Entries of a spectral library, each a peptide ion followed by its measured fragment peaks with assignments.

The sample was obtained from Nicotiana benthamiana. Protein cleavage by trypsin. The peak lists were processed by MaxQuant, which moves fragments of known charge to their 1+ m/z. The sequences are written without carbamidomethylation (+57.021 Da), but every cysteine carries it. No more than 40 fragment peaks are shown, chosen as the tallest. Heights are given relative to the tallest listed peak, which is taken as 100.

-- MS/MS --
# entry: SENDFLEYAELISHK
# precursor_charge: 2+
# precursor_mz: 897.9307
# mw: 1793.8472
| m/z | Intensität | Zuordnung |
| --- | --- | --- |
| 110.072 | 11.4 | immonium H |
| 120.081 | 23.5 | immonium F |
| 129.102 | 10.8 | y1-H2O |
| 136.076 | 10.3 | immonium Y |
| 147.113 | 17.3 | y1 |
| 189.087 | 23.4 | a2 |
| 212.827 | 10.3 |  |
| 217.082 | 50.3 | b2 |
| 225.098 | 16.8 | SH internal |
| 230.077 | 19.3 | ND internal |
| 245.128 | 15.7 |  |
| 257.128 | 12.4 |  |
| 266.161 | 12.2 | y2-H2O |
| 284.172 | 21.7 | y2 |
| 301.187 | 11.3 |  |
| 343.129 | 12.7 |  |
| 371.204 | 68.1 | y3 |
| 377.145 | 28.0 | NDF internal |
| 383.196 | 20.6 |  |
| 414.271 | 64.7 |  |
| 428.141 | 15.5 | b4-H2O |
| 446.152 | 47.9 | b4 |
| 484.288 | 24.2 | y4 |
| 485.240 | 15.7 |  |
| 487.255 | 11.6 |  |
| 548.199 | 18.5 |  |
| 558.183 | 10.3 |  |
| 565.225 | 16.2 | a5 |
| 575.210 | 11.5 | b5-H2O |
| 584.307 | 10.3 |  |
| 593.221 | 14.1 | b5 |
| 597.372 | 24.0 | y5 |
| 726.415 | 22.2 | y6 |
| 797.452 | 45.6 | y7 |
| 960.515 | 78.1 | y8 |
| 1071.547 | 18.4 | y9-H2O |
| 1089.558 | 100.0 | y9 |
| 1202.642 | 74.6 | y10 |
| 1210.676 | 11.8 |  |
| 1349.710 | 26.1 | y11 |
Match probability: 99%

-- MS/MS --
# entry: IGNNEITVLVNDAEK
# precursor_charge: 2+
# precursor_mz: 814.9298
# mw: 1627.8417
| m/z | Intensität | Zuordnung |
| --- | --- | --- |
| 101.071 | 18.2 |  |
| 120.081 | 13.5 |  |
| 129.102 | 14.1 | y1-H2O |
| 130.065 | 14.9 |  |
| 130.086 | 8.8 | y1-NH3 |
| 136.076 | 30.4 |  |
| 147.113 | 18.3 | y1 |
| 159.092 | 31.6 |  |
| 159.113 | 44.3 |  |
| 183.113 | 9.7 |  |
| 187.108 | 12.0 |  |
| 199.181 | 13.9 |  |
| 215.139 | 8.5 | IT internal |
| 227.175 | 16.5 |  |
| 228.134 | 24.4 |  |
| 233.128 | 26.7 |  |
| 261.123 | 14.5 |  |
| 263.139 | 10.0 |  |
| 347.193 | 8.4 | y3 |
| 357.249 | 9.4 |  |
| 374.244 | 12.0 |  |
| 382.172 | 8.6 | b4-NH3 |
| 385.172 | 10.4 |  |
| 389.182 | 20.3 |  |
| 466.193 | 8.3 |  |
| 483.220 | 11.7 |  |
| 494.188 | 12.9 |  |
| 511.215 | 21.2 | b5-NH3 |
| 528.241 | 17.2 | b5 |
| 576.262 | 29.5 | y5 |
| 675.331 | 26.9 | y6 |
| 788.415 | 53.1 | y7 |
| 805.385 | 10.3 |  |
| 887.484 | 26.9 | y8 |
| 955.533 | 12.8 |  |
| 956.535 | 25.7 |  |
| 988.532 | 100.0 | y9 |
| 1101.615 | 43.2 | y10 |
| 1141.617 | 20.5 |  |
| 1230.657 | 12.7 | y11 |
Match probability: 99%